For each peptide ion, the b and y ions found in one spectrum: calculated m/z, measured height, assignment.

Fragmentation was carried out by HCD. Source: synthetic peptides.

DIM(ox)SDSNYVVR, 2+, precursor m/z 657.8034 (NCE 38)
175.119 679 y1
229.118 400 b2
274.187 350 y2
373.256 330 y3
376.154 170 b3
536.319 330 y4
650.362 220 y5
737.394 999 y6
852.421 430 y7
939.453 999 y8
1086.488 90 y9

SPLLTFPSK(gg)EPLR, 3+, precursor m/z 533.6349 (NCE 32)
175.119 220 y1
185.092 230 b2
193.132 50 y3^2
288.203 20 y2
298.176 210 b3
378.722 80 y5^2
385.256 599 y3
411.260 90 b4
470.764 999 y7^2
512.308 110 b5
514.298 410 y4
544.298 330 y8^2
651.364 70 y10^2
659.376 70 b6
756.436 220 y5
843.461 300 b8
940.521 589 y7
1087.589 50 y8
1188.637 60 y9

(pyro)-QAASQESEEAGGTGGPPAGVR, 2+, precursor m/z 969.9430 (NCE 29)
175.119 180 y1
254.114 110 b3
274.187 40 y2
331.209 300 y3
341.146 130 b4
402.246 50 y4
469.204 310 b5
499.299 100 y5
596.352 589 y6
598.247 809 b6
653.373 310 y7
685.279 140 b7
710.394 509 y8
811.442 200 y9
814.321 60 b8
868.464 310 y10
925.485 999 y11
943.364 110 b9
996.522 589 y12
1014.401 50 b10
1125.565 390 y13
1254.607 200 y14
1341.639 420 y15
1470.682 150 y16

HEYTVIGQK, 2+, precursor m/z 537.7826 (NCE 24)
147.113 220 y1
267.109 999 b2
275.171 60 y2
332.193 310 y3
372.190 40 b6^2
400.701 30 b7^2
430.172 100 b3
445.277 130 y4
531.220 60 b4
544.345 60 y5
630.288 200 b5
645.393 150 y6
743.372 200 b6
800.394 70 b7
808.456 819 y7
928.452 120 b8
937.499 500 y8

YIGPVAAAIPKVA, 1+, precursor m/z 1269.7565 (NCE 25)
414.271 180 y4
431.229 60 b4
527.355 100 y5
530.297 50 b5
598.392 100 y6
601.334 60 b6
669.429 70 y7
672.372 100 b7
740.466 70 y8
743.409 769 b8
856.493 999 b9
993.609 120 y11
1081.641 50 b11
1180.709 450 b12

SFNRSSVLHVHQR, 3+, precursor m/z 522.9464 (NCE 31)
175.119 384 y1
270.156 77 y4^2
303.178 154 y2
338.686 615 y5^2
395.228 154 y6^2
440.236 999 y3
505.252 77 b4
514.767 999 b9^2
539.305 922 y4
564.301 154 b10^2
666.866 77 y11^2
676.364 461 y5
679.316 154 b6
778.384 538 b7
891.468 845 b8

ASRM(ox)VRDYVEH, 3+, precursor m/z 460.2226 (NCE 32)
156.077 999 y1
159.076 20 b2
285.119 80 y2
315.178 30 b3
359.195 20 b6^2
384.188 20 y3
416.708 150 b7^2
459.227 20 y7^2
498.240 120 b8^2
547.774 120 b9^2
561.281 10 b5
612.296 450 b10^2
662.278 20 y5

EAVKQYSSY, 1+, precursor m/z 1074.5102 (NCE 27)
201.087 220 b2
269.113 50 y2
300.155 270 b3
428.250 340 b4
556.309 999 b5
647.267 290 y5
719.372 949 b6
775.362 859 y6
806.404 549 b7
874.430 330 y7
893.436 440 b8
945.468 50 y8

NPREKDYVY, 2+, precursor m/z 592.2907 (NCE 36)
182.081 270 y1
281.150 110 y2
368.204 60 b3
370.688 220 b6^2
444.213 80 y3
452.220 210 b7^2
497.247 90 b4
625.342 160 b5
740.369 999 b6
903.432 350 b7

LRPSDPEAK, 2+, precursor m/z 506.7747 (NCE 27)
147.113 80 y1
218.150 290 y2
270.192 50 b2
398.203 20 b7^2
433.722 20 b8^2
444.245 799 y4
569.304 999 b5
666.357 10 b6
743.357 90 y7
795.400 300 b7
866.437 130 b8

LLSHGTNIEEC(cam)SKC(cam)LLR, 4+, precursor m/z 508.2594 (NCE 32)
175.119 390 y1
227.175 160 b2
281.163 20 y4^2
288.203 190 y2
345.210 60 y5^2
362.193 50 b7^2
388.726 140 y6^2
401.287 210 y3
436.553 20 y10^3
451.266 50 b4
468.741 549 y7^2
508.288 559 b5
533.263 569 y8^2
561.318 759 y4
572.943 869 y14^3
597.784 999 y9^2
601.954 769 y15^3
609.336 140 b6
619.306 20 b16^3
639.649 509 y16^3
654.326 270 y10^2
689.413 230 y5
711.347 180 y11^2
723.378 729 b7
761.871 140 y12^2
776.445 500 y6
790.382 809 y13^2
836.462 80 b8
858.911 110 y14^2
902.427 50 y15^2
936.475 300 y7
965.505 20 b9
1065.518 230 y8
1194.561 160 y9